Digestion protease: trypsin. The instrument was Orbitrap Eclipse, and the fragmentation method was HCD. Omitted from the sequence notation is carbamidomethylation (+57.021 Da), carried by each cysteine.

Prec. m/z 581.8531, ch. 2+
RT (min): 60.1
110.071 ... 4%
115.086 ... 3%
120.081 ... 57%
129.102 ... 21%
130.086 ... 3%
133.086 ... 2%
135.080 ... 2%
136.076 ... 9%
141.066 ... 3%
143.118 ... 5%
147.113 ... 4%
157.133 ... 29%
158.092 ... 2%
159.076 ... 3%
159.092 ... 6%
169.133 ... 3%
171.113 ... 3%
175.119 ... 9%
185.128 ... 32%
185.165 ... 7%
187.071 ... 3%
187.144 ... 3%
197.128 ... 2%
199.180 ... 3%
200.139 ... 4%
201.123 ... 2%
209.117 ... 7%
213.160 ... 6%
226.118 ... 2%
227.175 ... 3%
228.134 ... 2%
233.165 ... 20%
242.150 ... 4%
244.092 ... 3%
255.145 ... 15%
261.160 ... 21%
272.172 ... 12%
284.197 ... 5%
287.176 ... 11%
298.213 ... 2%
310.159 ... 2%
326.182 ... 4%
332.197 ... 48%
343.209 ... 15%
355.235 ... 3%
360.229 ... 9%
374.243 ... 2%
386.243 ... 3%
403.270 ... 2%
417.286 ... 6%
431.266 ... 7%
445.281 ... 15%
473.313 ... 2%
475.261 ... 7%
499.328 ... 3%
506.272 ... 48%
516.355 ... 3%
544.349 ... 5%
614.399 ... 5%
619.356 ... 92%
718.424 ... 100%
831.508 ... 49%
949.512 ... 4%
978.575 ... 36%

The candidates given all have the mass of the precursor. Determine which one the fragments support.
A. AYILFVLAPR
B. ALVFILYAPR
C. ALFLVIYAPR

Option C.

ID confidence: almost certain, 99%
Fragment matches: 120.081: immonium F, 136.076: immonium Y, 157.133: a2, 158.092: y1-NH3, 175.119: y1, 185.128: b2, 185.165: int LV-CO, 213.160: int LV, 233.165: int LF-CO, 255.145: y2-NH3, 261.160: int LF, 272.172: y2, 326.182: y3-NH3, 332.197: b3, 343.209: y3, 360.229: int FLV, 374.243: int LFL, 417.286: a4, 445.281: b4, 473.313: int LFLV, 506.272: y4, 516.355: a5, 544.349: b5, 619.356: y5, 718.424: y6, 831.508: y7, 978.575: y8